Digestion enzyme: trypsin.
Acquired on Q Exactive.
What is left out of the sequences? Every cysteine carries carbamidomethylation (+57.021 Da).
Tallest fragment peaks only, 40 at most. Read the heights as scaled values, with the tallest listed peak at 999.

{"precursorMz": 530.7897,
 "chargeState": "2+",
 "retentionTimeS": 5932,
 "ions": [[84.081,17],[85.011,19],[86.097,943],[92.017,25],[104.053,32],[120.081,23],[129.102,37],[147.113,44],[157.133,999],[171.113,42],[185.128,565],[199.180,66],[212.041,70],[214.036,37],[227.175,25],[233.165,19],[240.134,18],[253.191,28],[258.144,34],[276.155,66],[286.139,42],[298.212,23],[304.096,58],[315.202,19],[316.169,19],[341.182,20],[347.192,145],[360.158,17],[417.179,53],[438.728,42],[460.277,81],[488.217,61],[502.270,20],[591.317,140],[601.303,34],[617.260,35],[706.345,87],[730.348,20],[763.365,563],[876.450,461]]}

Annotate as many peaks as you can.
147.113 = y1 +K; 276.155 = y2 +E; 347.192 = y3 +A; 460.277 = y4 +L; 591.317 = y5 +M; 706.345 = y6 +D; 763.365 = y7 +G; 876.450 = y8 +L; 438.728 = y8²⁺; 185.128 = b2 +AL; 298.212 = b3 +L; 601.303 = b6 +GDM; 129.102 = y1-H2O; 258.144 = y2-H2O; 157.133 = a2; 171.113 = int LG; 199.180 = int LL-CO; 227.175 = int LL; 286.139 = int LGD; 304.096 = int GDM; 316.169 = int MLA; 360.158 = int DML; 417.179 = int LGDM; 84.081 = Imm-K-NH3; 86.097 = Imm-L/I; 104.053 = Imm-M

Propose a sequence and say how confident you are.
ALLGDMLAEK
Conf.: secure, 99%

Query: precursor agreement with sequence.
Since the calculated m/z is 530.7890, the error works out to +1.3 ppm.

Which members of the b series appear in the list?
b2, b3 and b6.

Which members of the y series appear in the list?
y1, y2, y3, y4, y5, y6, y7 and y8.

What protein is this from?
Putative 4-hydroxy-4-methyl-2-oxoglutarate aldolase (PA1772, Q9I2W7), residues 72 to 81.